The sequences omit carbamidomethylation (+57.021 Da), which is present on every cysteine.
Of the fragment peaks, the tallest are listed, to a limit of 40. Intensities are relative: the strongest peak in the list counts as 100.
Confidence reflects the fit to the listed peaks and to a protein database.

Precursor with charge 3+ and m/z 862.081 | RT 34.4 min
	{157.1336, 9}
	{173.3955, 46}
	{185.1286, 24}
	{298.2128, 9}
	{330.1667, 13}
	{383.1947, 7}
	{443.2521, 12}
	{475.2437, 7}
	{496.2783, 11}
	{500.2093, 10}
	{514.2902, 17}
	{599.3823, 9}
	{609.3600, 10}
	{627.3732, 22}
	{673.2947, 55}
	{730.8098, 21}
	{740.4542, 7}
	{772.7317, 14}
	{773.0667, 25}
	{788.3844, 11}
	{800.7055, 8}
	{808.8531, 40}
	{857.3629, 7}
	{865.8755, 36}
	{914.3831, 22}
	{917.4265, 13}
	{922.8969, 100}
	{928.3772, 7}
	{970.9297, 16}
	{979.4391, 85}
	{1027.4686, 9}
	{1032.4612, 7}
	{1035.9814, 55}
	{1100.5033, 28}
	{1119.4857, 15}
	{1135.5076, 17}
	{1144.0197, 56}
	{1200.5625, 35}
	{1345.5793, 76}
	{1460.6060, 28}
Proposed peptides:
1. LALSELINNGVDPESDEGQQHYR: 0.99
Modified residues: none
Formula: C109H170N32O41
Intensity explained: 89%
Bond coverage: 15 of 22
Taxon: Ferrimicrobium acidiphilum
Fragment annotation:
| m/z | ion |
|---|---|
| 922.8969 | y16 2+ |
| 979.4391 | y17 2+ |
| 1345.5793 | y11 |
| 1144.0197 | y20 2+ |
| 1035.9814 | y18 2+ |
| 673.2947 | y11 2+ |
| 808.8531 | y14 2+ |
| 865.8755 | y15 2+ |
| 1200.5625 | y21 2+ |
| 1100.5033 | y19 2+ |
| 1460.6060 | y12 |
| 185.1286 | b2 |
| 627.3732 | b6 |
| 914.3831 | y16-NH3 2+ |
| 730.8098 | y12 2+ |
| 514.2902 | b5 |
| 1135.5076 | y20-NH3 2+ |
| 970.9297 | y17-NH3 2+ |
| 1119.4857 | y9 |
| 917.4265 | y7 |
| 330.1667 | LSE internal |
| 443.2521 | LSEL internal |
| 496.2783 | b5-H2O |
| 788.3844 | y6 |
| 609.3600 | b6-H2O |
| 157.1336 | a2 |
| 298.2128 | b3 |
| 599.3823 | a6 |
| 1027.4686 | y18-NH3 2+ |
| 800.7055 | y21 3+ |
| 740.4542 | b7 |
| 475.2437 | y3 |
| 857.3629 | y15-NH3 2+ |
| 1032.4612 | y8 |

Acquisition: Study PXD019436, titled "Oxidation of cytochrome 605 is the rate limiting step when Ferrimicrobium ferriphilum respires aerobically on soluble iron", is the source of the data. Source organism: Ferrimicrobium acidiphilum DSM 19497. Proteins were subjected to digestion with trypsin. Instrument: Orbitrap Fusion, HCD.